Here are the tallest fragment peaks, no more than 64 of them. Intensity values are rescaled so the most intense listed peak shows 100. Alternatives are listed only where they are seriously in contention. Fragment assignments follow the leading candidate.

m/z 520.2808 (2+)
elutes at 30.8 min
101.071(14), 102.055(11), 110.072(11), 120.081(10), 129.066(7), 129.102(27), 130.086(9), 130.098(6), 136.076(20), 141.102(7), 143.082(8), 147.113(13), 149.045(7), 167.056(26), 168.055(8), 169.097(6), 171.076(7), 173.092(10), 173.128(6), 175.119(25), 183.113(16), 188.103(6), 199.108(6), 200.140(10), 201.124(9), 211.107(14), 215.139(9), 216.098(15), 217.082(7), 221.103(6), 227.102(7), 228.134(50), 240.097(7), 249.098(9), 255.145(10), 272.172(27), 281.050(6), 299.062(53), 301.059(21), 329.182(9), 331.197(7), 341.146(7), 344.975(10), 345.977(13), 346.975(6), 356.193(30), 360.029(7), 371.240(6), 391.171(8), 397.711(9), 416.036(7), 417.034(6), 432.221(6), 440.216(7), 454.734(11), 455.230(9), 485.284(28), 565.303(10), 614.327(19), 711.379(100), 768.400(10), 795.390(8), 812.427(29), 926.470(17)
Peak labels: 102.055: immonium E, 175.119: y1+, 188.103: internal NT-CO, 199.108: internal TP, 200.140: a2+, 211.107: b2-NH3+, 216.098: internal NT, 227.102: internal PE, 228.134: b2+, 255.145: y2-NH3+, 272.172: y2+, 329.182: b3+, 341.146: internal PEN, 356.193: y6++, 371.240: y3+, 397.711: y7-H2O++, 440.216: internal PENV, 454.734: y8-H2O++, 455.230: y8-NH3++, 485.284: y4+, 614.327: y5+, 711.379: y6+, 812.427: y7+, 926.470: y8+
Peptide call: INTPENVPR
Conf.: secure, 99%
Calculated monoisotopic mass: 1038.5458 Da
Mass error: +1.2 ppm
Bonds covered: 8 of 8
Precursor neutral mass: 1038.547 Da

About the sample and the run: The sample under study is from Drosophila melanogaster. Proteolysis: trypsin. Setup: Q Exactive, HCD.